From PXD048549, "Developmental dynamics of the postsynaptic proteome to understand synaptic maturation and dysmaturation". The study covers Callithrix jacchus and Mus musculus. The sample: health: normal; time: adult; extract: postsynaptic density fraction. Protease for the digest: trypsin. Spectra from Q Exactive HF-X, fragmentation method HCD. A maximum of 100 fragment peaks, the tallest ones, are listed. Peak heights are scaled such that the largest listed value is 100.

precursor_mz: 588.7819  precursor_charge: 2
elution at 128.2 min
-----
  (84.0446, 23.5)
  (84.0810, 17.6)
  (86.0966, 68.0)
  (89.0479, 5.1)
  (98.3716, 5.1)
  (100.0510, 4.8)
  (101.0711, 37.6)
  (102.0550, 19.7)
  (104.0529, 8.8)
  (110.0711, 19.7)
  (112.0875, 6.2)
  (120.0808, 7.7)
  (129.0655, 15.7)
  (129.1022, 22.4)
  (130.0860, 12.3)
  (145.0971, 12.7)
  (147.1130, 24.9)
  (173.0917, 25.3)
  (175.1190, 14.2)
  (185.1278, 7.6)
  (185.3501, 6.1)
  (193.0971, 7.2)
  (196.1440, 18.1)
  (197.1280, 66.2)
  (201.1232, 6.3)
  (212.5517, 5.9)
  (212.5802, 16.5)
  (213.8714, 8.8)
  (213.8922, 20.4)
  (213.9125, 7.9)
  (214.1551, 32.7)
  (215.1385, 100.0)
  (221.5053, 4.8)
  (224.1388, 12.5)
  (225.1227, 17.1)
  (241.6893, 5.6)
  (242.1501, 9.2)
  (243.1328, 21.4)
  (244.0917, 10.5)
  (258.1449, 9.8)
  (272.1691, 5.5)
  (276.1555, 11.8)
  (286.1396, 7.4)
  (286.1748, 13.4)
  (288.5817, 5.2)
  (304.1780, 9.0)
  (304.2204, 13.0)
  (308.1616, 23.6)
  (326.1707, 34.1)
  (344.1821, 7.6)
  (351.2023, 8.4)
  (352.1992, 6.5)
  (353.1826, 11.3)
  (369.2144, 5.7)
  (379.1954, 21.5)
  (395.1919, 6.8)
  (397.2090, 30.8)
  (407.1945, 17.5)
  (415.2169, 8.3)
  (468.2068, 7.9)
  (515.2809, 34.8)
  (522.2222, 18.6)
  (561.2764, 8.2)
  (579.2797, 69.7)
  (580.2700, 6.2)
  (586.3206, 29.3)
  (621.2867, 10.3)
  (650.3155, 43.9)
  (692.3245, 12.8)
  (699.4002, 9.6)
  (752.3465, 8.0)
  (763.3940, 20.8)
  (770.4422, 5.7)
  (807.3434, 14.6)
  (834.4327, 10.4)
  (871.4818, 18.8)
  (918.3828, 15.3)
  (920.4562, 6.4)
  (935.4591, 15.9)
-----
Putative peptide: QIQDAVDMEK
ID confidence: very high, 99%
Modifications: none; Elemental formula: C48H81N13O19S; Theoretical neutral mass: 1175.5492 Da; Precursor error: +0.0 ppm; Backbone bonds with an ion: 8 of 9; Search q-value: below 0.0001; Neutral mass: 1175.549 Da
Labelled peaks: 86.0966 is immonium L/I | 101.0711 is a1 | 214.1551 is a2 | 147.1130 is y1 | 84.0446 is immonium E-H2O | 129.1022 is y1-H2O | 102.0550 is immonium E | 522.2222 is y4 | 84.0810 is immonium K-NH3 | 407.1945 is y3 | 225.1227 is b2-NH3 | 918.3828 is y8-NH3 | 807.3434 is y7 | 692.3245 is y6 | 224.1388 is b2-H2O | 130.0860 is y1-NH3 | 276.1555 is y2 | 353.1826 is b3-NH3 | 621.2867 is y5 | 258.1449 is y2-H2O | 242.1501 is b2 | 104.0529 is immonium M | 752.3465 is b7-H2O | 468.2068 is y8^2+ | 286.1396 is internal DAV | 352.1992 is b3-H2O | 580.2700 is parent-NH3^2+
Looks chimeric with: EITALAPSTM[+15.9949]K, charge 2, m/z 589.31; its peaks: 243.1328 is b2 | 344.1821 is b3 | 395.1919 is y3 | 415.2169 is b4 | 579.2797 is y5 | 650.3155 is y6 | 763.3940 is y7 | 834.4327 is y8